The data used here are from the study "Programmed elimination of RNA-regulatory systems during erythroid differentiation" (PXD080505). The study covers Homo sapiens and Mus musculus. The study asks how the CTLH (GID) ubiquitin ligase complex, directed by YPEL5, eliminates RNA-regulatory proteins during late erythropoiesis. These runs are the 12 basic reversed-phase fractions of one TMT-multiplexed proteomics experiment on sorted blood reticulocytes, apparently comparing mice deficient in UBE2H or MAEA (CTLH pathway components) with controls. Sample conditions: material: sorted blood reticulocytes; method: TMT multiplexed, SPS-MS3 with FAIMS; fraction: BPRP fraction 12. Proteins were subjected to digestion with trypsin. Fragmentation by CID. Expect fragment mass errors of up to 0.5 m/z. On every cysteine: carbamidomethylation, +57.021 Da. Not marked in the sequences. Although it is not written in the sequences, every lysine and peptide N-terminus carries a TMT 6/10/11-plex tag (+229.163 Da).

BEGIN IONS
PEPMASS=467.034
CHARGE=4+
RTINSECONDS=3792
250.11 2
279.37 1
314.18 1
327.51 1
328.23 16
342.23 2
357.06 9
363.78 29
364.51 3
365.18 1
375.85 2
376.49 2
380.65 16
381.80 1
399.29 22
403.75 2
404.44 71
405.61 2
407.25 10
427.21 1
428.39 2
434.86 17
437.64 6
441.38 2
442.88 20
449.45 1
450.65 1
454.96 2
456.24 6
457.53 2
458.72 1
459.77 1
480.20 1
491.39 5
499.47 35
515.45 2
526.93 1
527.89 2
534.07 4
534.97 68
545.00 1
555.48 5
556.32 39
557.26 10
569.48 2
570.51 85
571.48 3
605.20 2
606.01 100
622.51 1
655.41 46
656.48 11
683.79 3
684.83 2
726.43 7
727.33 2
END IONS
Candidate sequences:
- VVAGVAAALAHKYH (prob. 0.99)
Elemental formula: C81[13C]8H143N21[15N]2O20 | Calculated monoisotopic mass: 1864.1089 Da | Intensity explained: 88% | Cleavages seen: 9 of 13
Ions assigned:
  407.25 y4++
  442.88 y5++
  534.97 y7++
  357.06 y7+++
  570.51 y8++
  380.65 y8+++
  606.01 y9++
  404.44 y9+++
  683.79 y11++
  428.39 b2
  556.32 b4
  328.23 b5++
  726.43 b6
  363.78 b6++
  399.29 b7++
  434.86 b8++
  491.39 b9++
  499.47 b3 or y6++
  655.41 b5 or y10++
  557.26 b4 iso1
  727.33 b6 iso1